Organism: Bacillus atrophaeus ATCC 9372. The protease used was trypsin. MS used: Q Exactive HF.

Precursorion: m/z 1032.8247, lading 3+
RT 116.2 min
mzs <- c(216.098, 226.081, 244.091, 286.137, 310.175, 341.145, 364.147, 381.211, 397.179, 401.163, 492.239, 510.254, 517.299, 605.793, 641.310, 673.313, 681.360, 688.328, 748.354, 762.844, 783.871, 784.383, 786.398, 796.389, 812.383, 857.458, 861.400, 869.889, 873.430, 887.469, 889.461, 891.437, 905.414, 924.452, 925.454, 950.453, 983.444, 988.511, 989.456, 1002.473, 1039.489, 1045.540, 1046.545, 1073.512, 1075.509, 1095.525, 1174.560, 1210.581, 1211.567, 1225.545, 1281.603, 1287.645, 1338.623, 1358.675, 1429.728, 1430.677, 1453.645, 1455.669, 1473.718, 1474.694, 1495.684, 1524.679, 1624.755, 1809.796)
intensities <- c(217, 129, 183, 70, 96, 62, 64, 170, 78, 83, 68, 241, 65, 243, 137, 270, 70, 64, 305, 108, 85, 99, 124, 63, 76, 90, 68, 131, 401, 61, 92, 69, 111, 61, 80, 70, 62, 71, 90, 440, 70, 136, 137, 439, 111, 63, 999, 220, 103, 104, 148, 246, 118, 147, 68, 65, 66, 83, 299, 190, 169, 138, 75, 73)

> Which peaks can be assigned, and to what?
216.098 is a2+; 226.081 is b2-H2O+; 244.091 is b2+; 286.137 is int(DAV); 310.175 is y2+; 341.145 is b3+; 364.147 is int(YEA); 381.211 is y3+; 401.163 is int(VN(deam)GE); 492.239 is y4-H2O+; 510.254 is y4+; 673.313 is y5+; 688.328 is b6+; 762.844 is b14++; 786.398 is y6+; 812.383 is b15++; 869.889 is b16++; 873.430 is y7+; 905.414 is b17++; 924.452 is b8+; 1002.473 is y8+; 1039.489 is b9+; 1073.512 is y9+; 1174.560 is y10+; 1225.545 is b11+; 1287.645 is y11+; 1338.623 is b12+; 1358.675 is y12+; 1453.645 is b13+; 1473.718 is y13+; 1524.679 is b14+; 1809.796 is b17+

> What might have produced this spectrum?
1) NEPYALHVN(deam)GEIDAVDAITAESLYEAYK (confidence 95%)

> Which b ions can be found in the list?
b2, b3, b6, b8, b9, b11, b12, b13, b14, b15, b16 and b17.

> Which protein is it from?
Metalloprotease (BATR1942_06230, A0ABM5LWT2), residues 168 to 195.

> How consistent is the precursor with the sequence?
Theoretical m/z = 1032.8277, thus error = -2.9 ppm.